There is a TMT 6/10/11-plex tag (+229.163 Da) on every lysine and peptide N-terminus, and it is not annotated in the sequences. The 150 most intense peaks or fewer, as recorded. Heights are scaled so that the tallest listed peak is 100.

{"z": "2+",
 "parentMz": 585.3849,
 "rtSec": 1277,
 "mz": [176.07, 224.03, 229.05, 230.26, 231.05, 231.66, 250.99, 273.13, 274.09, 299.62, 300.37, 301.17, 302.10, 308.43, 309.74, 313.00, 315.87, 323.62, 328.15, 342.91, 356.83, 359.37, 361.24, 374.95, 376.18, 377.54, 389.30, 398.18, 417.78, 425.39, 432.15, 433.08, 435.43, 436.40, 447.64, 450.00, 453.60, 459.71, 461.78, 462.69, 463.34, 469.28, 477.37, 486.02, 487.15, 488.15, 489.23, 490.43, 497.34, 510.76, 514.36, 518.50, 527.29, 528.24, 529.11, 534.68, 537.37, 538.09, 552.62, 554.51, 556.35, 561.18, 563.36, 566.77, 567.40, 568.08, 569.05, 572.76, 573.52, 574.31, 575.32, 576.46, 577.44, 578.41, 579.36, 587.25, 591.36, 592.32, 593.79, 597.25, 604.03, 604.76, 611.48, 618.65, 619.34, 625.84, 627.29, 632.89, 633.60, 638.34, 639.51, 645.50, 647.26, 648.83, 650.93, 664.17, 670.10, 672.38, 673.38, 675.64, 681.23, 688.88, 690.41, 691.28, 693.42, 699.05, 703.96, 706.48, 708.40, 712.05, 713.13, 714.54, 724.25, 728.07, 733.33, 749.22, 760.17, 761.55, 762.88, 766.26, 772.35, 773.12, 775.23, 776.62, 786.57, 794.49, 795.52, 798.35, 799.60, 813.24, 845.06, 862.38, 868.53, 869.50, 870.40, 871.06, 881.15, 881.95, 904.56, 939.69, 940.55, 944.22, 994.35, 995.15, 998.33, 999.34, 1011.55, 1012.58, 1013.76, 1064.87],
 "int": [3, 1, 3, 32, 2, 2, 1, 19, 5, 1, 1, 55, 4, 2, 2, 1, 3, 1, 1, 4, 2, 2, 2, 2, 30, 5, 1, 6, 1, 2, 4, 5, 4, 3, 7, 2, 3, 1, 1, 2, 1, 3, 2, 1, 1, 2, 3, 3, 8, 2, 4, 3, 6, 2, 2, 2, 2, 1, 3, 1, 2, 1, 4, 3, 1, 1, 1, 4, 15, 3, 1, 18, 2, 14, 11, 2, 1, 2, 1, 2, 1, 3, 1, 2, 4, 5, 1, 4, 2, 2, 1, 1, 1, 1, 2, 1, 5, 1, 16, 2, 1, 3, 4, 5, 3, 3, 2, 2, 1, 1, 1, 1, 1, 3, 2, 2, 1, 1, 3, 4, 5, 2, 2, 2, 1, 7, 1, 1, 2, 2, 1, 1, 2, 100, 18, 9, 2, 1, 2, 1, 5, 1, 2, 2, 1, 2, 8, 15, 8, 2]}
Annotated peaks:
376.18	y1 +K
489.23	y2 +L
673.38	y4 +SP
869.50	y6 +PV
301.17	b1 +A
398.18	b2 +P
497.34	b3 +V
794.49	b6 +SPL
273.13	a1
469.28	a3
556.35	a4
576.46	prec-H2O++
795.52	b6 iso1
870.40	y6 iso1
Possible sequences: {"APVSPLK": "80%"}
Observed mass: 1168.755 Da

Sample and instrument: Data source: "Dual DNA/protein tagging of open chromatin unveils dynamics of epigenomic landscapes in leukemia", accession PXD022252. Material from Homo sapiens was analysed. Experimental condition: material: nuclear lysate; extract: streptavidin enrichment of biotin-tagged chromatin proteins. Enzyme: trypsin. Acquired on LTQ Orbitrap with CID. Fragment tolerance: 0.5 m/z.